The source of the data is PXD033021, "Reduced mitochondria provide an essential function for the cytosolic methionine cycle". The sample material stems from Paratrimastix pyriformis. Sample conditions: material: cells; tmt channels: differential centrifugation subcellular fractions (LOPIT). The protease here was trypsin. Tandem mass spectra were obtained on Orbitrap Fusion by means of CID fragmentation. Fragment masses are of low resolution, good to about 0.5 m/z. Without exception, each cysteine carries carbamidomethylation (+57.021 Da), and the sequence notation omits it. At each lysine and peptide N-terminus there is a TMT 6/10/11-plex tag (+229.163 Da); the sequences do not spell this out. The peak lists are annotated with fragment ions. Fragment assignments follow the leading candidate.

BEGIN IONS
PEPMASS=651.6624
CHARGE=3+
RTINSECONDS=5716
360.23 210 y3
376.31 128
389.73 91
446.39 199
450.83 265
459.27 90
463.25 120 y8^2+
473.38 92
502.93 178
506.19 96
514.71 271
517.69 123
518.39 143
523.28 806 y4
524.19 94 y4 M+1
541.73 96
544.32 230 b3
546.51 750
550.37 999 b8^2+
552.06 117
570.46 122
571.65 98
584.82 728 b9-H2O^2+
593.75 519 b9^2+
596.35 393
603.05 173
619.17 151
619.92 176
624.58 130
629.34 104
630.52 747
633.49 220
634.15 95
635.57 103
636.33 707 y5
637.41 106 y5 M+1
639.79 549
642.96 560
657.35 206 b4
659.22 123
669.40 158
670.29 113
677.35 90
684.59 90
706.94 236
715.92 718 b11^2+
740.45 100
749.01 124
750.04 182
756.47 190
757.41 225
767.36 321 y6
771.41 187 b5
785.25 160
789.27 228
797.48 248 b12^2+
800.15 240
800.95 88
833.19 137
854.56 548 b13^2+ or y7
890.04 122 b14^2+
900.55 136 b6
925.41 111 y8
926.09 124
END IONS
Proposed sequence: QDALNEQASMIYNAR (confidence 99%)
Chemical formula: C79[13C]4H134N23[15N]O28S
Monoisotopic mass: 1951.9625 Da
Bond coverage: 11 of 14
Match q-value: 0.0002
Protein match: Uncharacterized protein (PAPYR_1859, A0ABQ8URG2)
Protein's organism: Paratrimastix pyriformis
Neutral mass: 1951.965 Da
Residues the ladder does not order: Q1-A3, N13-A14